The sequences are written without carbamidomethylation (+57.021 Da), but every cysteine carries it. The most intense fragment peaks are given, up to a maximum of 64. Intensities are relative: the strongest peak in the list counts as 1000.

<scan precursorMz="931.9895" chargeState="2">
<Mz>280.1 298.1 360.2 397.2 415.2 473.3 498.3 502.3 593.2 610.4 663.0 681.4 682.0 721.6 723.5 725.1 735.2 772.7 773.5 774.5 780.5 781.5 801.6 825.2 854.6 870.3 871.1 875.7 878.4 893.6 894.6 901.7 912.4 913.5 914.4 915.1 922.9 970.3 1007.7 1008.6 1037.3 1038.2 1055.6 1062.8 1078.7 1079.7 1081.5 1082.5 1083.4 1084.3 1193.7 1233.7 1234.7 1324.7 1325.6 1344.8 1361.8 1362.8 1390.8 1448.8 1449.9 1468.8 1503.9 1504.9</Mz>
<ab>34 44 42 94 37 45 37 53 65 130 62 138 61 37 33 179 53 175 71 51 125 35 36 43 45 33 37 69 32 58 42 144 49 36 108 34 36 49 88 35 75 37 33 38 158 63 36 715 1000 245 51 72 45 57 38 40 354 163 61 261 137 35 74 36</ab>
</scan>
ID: (ac)-ATTVSPADANLGLHIANR 0.99
PTMs: acetylation on the N-terminus
Monoisotopic mass: 1861.9646 Da
Precursor error: -0.1 ppm
Explained intensity: 41%
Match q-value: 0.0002
From protein: pyruvate decarboxylase (CHLRE_03g165700v5, A0A2K3DWR0)
Position in protein: 2-19
Organism: Chlamydomonas reinhardtii
Neutral mass: 1861.964 Da
Stretches of unproven order: A1-T2, T3-V4, P6-A7, A16-R18
Fragment assignments: 298.1 is b3-18, 360.2 is y3, 397.2 is b4-18, 415.2 is b4, 473.3 is y4, 502.3 is b5, 610.4 is y5, 681.4 is y13(2+), 723.5 is y6, 725.1 is y14(2+), 780.5 is y7, 781.5 is y7 isotope, 825.2 is y16(2+), 893.6 is y8, 894.6 is y8 isotope, 1007.7 is y9, 1008.6 is y9 isotope, 1055.6 is a11, 1078.7 is y10, 1079.7 is y10 isotope, 1193.7 is y11, 1344.8 is y13-17, 1361.8 is y13, 1362.8 is y13 isotope, 1390.8 is b14, 1448.8 is y14, 1449.9 is y14 isotope, 1503.9 is b15, 1504.9 is b15 isotope

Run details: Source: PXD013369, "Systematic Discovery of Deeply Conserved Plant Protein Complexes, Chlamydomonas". Species sampled: Chlamydomonas reinhardtii. Conditions of this sample: run type: fraction series; strain: UTEX 2337 (cell wall-less); material: whole cells; extract: nuclear extract (CelLytic PN kit); method: size exclusion fractionation (BioSep-SEC-s4000), Orbitrap Fusion; fraction: 27. The peptides result from digestion with trypsin. Fragment m/z values are accurate only to about 0.5.